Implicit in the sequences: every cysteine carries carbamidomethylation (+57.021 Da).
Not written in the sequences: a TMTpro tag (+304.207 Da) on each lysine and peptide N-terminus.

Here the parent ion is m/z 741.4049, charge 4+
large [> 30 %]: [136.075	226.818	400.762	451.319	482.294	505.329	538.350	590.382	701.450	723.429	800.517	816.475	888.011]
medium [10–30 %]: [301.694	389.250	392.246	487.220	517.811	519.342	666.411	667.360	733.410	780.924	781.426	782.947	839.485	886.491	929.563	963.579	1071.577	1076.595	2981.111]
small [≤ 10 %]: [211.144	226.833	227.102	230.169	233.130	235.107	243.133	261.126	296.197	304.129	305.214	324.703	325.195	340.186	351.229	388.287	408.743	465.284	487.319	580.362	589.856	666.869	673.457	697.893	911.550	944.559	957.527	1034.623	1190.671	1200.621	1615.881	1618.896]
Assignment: SIPVVYASSIQAELENAYGQSK (prob. 0.99)
Molecular formula: C120[13C]14H214N28[15N]4O42
Calculated mass: 2961.5944 Da
Share of listed intensity explained: 47%
Cleavages seen: 14 of 21
From protein: Capsular polysaccharide synthesis enzyme Cap5F (capF, Q6MME1)
Taxon: Bdellovibrio bacteriovorus
Observed mass: 2961.590 Da
Stretches of unproven order: P3-V4, S8-L14
Fragment assignments: 136.075 is imm Y, 211.144 is int. IP, 235.107 is int. YA, 243.133 is int. EL, 296.197 is int. PVV, 305.214 is cleaved tag, 324.703 is y(3)-H2O++, 325.195 is y(3)-NH3++, 392.246 is b(1), 451.319 is y(1), 487.319 is b(2)-H2O, 505.329 is b(2), 538.350 is y(2), 666.411 is y(3), 673.457 is a(4), 701.450 is b(4), 723.429 is y(4), 800.517 is b(5), 886.491 is y(5), 957.527 is y(6), 963.579 is b(6), 1034.623 is b(7), 1071.577 is y(7), 1190.671 is b(9)-H2O, 1200.621 is y(8)
Another precursor seems to contribute: TLAPEIM[Oxidation]IPLVATDKELDTLR, charge 4, m/z 741.68; its peaks: 389.250 is y(3), 519.342 is b(2), 590.382 is b(3), 816.475 is b(5), 929.563 is b(6), 1076.595 is b(7)

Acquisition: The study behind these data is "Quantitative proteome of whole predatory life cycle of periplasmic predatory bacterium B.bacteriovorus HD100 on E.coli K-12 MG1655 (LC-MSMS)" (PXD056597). Sample origin: Bdellovibrio bacteriovorus HD100. The digest was prepared with trypsin. Instrument = Orbitrap Fusion Lumos.